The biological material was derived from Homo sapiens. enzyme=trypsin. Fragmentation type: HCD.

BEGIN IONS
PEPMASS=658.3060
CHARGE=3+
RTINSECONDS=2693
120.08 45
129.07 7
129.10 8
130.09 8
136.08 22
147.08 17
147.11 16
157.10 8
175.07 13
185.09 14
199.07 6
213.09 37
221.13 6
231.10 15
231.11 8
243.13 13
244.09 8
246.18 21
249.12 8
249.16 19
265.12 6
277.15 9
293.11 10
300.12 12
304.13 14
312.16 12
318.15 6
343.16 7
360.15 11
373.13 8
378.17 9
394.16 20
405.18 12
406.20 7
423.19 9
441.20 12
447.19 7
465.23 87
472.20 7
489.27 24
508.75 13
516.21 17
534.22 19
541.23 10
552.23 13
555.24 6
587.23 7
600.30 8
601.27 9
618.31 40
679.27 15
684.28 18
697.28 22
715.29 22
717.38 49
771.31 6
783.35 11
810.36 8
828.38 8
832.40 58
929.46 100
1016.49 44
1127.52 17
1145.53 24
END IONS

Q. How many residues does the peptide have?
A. It has 17 residues.

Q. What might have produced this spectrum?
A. SSFTEYIESPDVENEVK
Assignment confidence: 0.99

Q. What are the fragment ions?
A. 929.46 [y8] | 465.23 [y8++] | 832.40 [y7] | 717.38 [y6] | 120.08 [Imm-F] | 1016.49 [y9] | 618.31 [y5] | 213.09 [internal-PD] | 489.27 [y4] | 1145.53 [y10] | 715.29 [b6] | 697.28 [b6-H2O] | 136.08 [Imm-Y] | 246.18 [y2] | 394.16 [internal-TEY] | 249.16 [internal-YI-CO] | 534.22 [b5-H2O] | 684.28 [internal-PDVENE] | 1127.52 [y10-H2O] | 147.08 [a2] | 147.11 [y1] | 231.10 [internal-TE] | 185.09 [internal-SP] | 304.13 [b3-H2O] | 508.75 [y9++] | 243.13 [internal-IE] | 552.23 [b5] | 175.07 [b2] | 312.16 [internal-PDV] | 441.20 [internal-PDVE] | 405.18 [b4-H2O] | 300.12 [internal-SPD] | 360.15 [internal-FTE-H2O] | 541.23 [internal-FTEY] | 293.11 [internal-EY] | 423.19 [b4] | 378.17 [internal-FTE] | 277.15 [internal-YI] | 244.09 [internal-EN] | 810.36 [b7-H2O] | 249.12 [internal-FT] | 129.10 [y1-H2O] | 231.11 [internal-FT-H2O] | 373.13 [internal-ENE] | 600.30 [y5-H2O] | 828.38 [b7] | 157.10 [internal-SP-CO] | 130.09 [y1-NH3] | 343.16 [internal-VEN] | 406.20 [internal-EYI] | 221.13 [internal-FT-CO] | 265.12 [internal-EY-CO] | 555.24 [internal-PDVEN]